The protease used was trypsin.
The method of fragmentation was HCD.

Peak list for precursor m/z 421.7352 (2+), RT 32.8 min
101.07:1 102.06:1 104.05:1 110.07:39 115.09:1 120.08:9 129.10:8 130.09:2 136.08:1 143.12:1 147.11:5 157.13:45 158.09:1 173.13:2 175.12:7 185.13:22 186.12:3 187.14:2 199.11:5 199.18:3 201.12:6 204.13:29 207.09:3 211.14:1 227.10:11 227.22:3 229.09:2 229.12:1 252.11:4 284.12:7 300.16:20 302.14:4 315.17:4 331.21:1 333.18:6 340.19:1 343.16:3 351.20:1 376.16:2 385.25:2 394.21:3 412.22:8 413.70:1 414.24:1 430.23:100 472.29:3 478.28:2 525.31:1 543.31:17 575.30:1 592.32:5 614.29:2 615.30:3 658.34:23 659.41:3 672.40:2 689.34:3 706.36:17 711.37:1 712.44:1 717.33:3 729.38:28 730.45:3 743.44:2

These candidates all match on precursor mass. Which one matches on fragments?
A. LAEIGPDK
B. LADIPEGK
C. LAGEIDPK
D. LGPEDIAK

B

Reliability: very strong, 99%
Explained peaks: 430.23 [y4+], 157.13 [a2+], 204.13 [y2+], 729.38 [y7+], 658.34 [y6+], 185.13 [b2+], 300.16 [b3+], 543.31 [y5+], 227.10 [internal PE], 412.22 [y4-H2O+], 129.10 [y1-H2O+], 284.12 [internal PEG], 201.12 [internal DI-CO], 333.18 [y3+], 147.11 [y1+], 199.11 [internal PE-CO], 315.17 [y3-H2O+], 186.12 [y2-H2O+], 130.09 [y1-NH3+], 102.06 [immonium E], 229.12 [internal DI], 340.19 [internal IPE], 711.37 [y7-H2O+], 211.14 [internal IP], 525.31 [y5-H2O+]